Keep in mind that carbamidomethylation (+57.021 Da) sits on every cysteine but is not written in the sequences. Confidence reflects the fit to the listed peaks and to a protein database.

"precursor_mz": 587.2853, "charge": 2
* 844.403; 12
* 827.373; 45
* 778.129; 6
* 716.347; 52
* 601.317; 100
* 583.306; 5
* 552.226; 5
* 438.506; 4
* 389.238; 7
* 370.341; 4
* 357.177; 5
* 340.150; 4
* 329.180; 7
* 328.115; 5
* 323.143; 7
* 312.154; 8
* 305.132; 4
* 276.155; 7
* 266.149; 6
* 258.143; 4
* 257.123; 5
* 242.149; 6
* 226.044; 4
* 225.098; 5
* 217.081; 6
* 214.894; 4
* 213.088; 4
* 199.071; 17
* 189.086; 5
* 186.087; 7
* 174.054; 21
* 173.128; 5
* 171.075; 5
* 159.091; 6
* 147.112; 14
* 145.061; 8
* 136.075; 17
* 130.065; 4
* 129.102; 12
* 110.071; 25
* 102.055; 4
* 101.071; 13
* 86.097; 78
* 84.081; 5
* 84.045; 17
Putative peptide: ESLQDPDLEK - 0.99
Modified residues: none
Chemical formula: C49H80N12O21
Calculated mass: 1172.5561 Da
Error: -0.0 ppm
Matched intensity: 74%
Neutral mass: 1172.556 Da
Order taken from the database: E1-S2, P6-D7
Interpreted peaks: 601.317 [y5], 86.097 [imm(L/I)], 716.347 [y6], 827.373 [y7-NH3], 199.071 [b2-H2O], 84.045 [imm(E-H2O)], 147.112 [y1], 101.071 [imm(Q)], 844.403 [y7], 129.102 [y1-H2O], 312.154 [b3-H2O], 329.180 [internal-SLQ], 389.238 [y3], 276.155 [y2], 217.081 [b2], 242.149 [internal-LQ], 357.177 [internal-LQD], 84.081 [imm(K-NH3)], 583.306 [y5-H2O], 328.115 [internal-DPD], 189.086 [a2], 258.143 [y2-H2O], 102.055 [a1], 213.088 [internal-DP]

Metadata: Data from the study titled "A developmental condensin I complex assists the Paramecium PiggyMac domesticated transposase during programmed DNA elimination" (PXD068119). Source species: Paramecium tetraurelia. The enzyme used for digestion was trypsin. Which instrument? timsTOF Pro 2.